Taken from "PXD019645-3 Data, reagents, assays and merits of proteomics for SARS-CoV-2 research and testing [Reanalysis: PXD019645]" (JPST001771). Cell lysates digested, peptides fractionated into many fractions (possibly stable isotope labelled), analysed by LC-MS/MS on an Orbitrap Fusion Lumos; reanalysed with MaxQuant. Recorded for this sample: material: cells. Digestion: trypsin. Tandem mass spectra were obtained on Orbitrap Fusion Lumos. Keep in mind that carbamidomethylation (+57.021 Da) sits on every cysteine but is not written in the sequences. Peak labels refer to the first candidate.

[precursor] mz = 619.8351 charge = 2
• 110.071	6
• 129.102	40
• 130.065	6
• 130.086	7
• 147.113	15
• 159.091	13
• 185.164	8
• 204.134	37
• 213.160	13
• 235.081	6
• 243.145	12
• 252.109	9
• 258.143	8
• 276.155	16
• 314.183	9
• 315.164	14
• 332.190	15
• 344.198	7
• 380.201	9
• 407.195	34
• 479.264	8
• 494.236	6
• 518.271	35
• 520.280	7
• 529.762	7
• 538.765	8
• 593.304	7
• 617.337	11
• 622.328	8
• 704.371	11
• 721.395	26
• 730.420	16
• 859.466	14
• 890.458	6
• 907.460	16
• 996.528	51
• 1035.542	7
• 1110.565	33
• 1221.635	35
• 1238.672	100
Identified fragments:
* 996.528 = y8
* 129.102 = y1-H2O
* 204.134 = y2
* 518.271 = y4
* 1110.565 = y9
* 721.395 = b6
* 730.420 = y6
* 332.190 = y3
* 147.113 = y1
* 859.466 = y7
* 315.164 = y3-NH3
* 159.091 = Imm-W
* 213.160 = int LV
* 243.145 = b2
* 704.371 = b6-NH3
* 617.337 = y5
* 380.201 = b3
* 314.183 = y3-H2O
* 252.109 = int NH
* 622.328 = b5
* 185.164 = int LV-CO
* 130.086 = y1-NH3
* 1035.542 = b8
* 494.236 = int NHEL
* 110.071 = Imm-H
* 890.458 = b7-NH3
Match: KNHELVWQGK [0.99]
Chemical formula: C56H87N17O15
Precursor mass error: -0.9 ppm
Bond coverage: 9 of 9
Precursor neutral mass: 1237.656 Da
Stretches of unproven order: none